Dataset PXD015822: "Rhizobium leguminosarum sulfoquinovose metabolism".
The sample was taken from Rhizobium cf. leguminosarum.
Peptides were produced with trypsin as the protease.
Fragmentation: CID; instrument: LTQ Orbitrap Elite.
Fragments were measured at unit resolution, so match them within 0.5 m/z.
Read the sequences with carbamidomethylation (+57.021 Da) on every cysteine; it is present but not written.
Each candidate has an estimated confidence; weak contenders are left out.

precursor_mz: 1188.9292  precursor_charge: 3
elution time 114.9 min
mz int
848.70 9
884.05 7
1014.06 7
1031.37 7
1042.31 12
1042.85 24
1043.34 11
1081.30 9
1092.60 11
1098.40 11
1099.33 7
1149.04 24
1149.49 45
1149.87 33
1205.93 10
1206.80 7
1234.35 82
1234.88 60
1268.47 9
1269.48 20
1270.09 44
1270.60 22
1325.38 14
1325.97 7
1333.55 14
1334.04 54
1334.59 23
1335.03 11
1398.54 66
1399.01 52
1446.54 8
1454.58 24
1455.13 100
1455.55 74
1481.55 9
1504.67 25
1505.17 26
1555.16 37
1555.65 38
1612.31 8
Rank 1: DNNLTVLEQAGLNVGFLAYNTQMAPFDKPEVR 90%
Error: -1.7 ppm
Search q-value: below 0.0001
Stretches of unproven order: D1-L4, N13-V14, F16-A18, Y19-R32
Identified fragments: y26^2+ = 1455.13, y22^2+ = 1234.35, y25^2+ = 1398.54, y24^2+ = 1334.04, y20^2+ = 1149.49, y23^2+ = 1270.09, y28^2+ = 1555.16, y27^2+ = 1504.67, y18^2+ = 1042.85, b10 = 1098.40, y21^2+ = 1205.93, y14^2+ = 848.70, b12 = 1268.47, b14 = 1481.55, y26-NH3^2+ = 1446.54, b10 isotope = 1099.33, y17^2+ = 1014.06